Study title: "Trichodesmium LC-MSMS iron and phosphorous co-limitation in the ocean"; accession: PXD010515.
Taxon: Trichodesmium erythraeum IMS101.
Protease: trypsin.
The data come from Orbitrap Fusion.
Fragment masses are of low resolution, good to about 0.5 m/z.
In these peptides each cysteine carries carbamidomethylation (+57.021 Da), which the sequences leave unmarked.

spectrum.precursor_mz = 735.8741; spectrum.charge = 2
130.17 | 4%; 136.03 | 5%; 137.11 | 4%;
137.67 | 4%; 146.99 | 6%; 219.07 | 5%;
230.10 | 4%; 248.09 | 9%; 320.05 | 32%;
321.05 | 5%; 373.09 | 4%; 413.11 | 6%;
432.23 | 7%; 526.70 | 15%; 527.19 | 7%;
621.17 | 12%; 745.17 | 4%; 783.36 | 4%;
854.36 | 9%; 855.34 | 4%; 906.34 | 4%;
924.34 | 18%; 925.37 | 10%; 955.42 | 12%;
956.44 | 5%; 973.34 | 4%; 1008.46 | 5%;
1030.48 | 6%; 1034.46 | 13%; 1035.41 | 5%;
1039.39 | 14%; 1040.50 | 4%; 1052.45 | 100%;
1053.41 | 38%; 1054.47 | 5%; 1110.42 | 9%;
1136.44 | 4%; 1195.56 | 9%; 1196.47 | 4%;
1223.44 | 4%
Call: GDFVPTATIDALTK and a sodium ion in place of a proton (+21.982 Da), position not fixed by the fragments - 90%
Source protein: Phycocyanin, beta subunit (Tery_5049, Q10UW7) | Residues: 16-29
Ions assigned: 146.99 (y1); 248.09 (y2); 432.23 (y4); 783.36 (y7); 854.36 (y8); 955.42 (y9); 1052.45 (y10); 526.70 (y10^2); 320.05 (b3); 1039.39 (b10); 1110.42 (b11); 1223.44 (b12); 230.10 (y2-18); 1034.46 (y10-18); 1195.56 (a12); 855.34 (y8 isotope); 956.44 (y9 isotope); 1040.50 (b10 isotope); 1053.41 (y10 isotope)